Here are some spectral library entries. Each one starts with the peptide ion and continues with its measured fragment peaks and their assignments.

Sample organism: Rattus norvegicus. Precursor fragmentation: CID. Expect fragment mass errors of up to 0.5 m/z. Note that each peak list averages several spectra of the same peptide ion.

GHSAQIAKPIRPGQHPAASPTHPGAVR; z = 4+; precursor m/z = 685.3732
* 499.30: 340 "y5"
* 500.40: 113 "y5 iso1"
* 571.60: 95
* 577.40: 100
* 581.00: 449
* 583.10: 148
* 594.20: 77 "b6"
* 595.30: 70
* 606.80: 155
* 623.90: 134
* 630.00: 192
* 631.40: 98
* 632.70: 72
* 636.00: 144
* 637.20: 268
* 649.60: 485 "y13 2+ or y19 3+"
* 650.70: 140
* 658.50: 177
* 659.40: 78
* 663.20: 86
* 664.30: 127
* 665.10: 111
* 666.40: 92
* 667.50: 115
* 668.60: 112
* 669.50: 159
* 670.30: 199
* 671.40: 76
* 672.60: 551
* 673.50: 176
* 674.20: 204
* 674.90: 73
* 676.30: 290
* 677.00: 713
* 715.90: 147
* 733.20: 76
* 738.30: 106
* 741.60: 135
* 747.50: 145
* 753.70: 113
* 772.50: 75
* 781.10: 75 "b15-H2O 2+"
* 789.90: 297 "b15 2+"
* 790.50: 342
* 791.50: 80
* 796.60: 157
* 820.00: 472 "y24 3+"
* 820.80: 308
* 834.50: 235 "y8"
* 835.40: 83 "y8 iso1"
* 837.40: 73
* 843.00: 143
* 843.60: 125
* 849.10: 1000 "y25 3+"
* 849.90: 173
* 855.70: 105
* 921.40: 104 "y9"
* 953.10: 81 "b19 2+"
* 973.70: 225 "y19 2+"
* 974.40: 109
* 992.50: 115 "y10"
* 1043.20: 135
* 1044.20: 77
* 1052.30: 95 "b21 2+"
Confidence in the match: 99%